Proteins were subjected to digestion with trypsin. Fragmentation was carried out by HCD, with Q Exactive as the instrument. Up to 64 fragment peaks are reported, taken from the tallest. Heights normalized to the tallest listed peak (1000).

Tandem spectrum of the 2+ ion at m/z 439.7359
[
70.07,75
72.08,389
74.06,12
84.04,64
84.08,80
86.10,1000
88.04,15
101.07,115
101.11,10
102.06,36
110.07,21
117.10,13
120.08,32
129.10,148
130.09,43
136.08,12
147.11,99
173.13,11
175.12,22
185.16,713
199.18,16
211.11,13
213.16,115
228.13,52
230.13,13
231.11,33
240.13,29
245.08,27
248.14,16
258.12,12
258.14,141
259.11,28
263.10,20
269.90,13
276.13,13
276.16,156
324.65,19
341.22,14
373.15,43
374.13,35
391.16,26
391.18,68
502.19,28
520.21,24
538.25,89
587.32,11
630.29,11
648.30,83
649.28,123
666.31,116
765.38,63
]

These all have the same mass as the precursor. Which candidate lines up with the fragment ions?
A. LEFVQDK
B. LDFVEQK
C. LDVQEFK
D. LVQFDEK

D fits best. A count of matched b and y ions gives 2 for A, 2 for B, 2 for C and 8 for D.

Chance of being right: 99%
Fragment matches: 147.11 is y1; 276.16 is y2; 391.18 is y3; 538.25 is y4; 666.31 is y5; 765.38 is y6; 213.16 is b2; 341.22 is b3; 129.10 is y1-H2O; 130.09 is y1-NH3; 258.14 is y2-H2O; 648.30 is y5-H2O; 649.28 is y5-NH3; 324.65 is y5-H2O 2+; 185.16 is a2; 228.13 is VQ internal; 245.08 is DE internal; 248.14 is QF-CO internal; 263.10 is FD internal; 276.13 is QF internal; 391.16 is QFD internal; 520.21 is QFDE internal; 72.08 is V immonium; 84.04 is E-H2O immonium; 84.08 is K-NH3 immonium; 86.10 is L/I immonium; 88.04 is D immonium; 101.07 is Q immonium; 101.11 is K immonium; 102.06 is E immonium; 120.08 is F immonium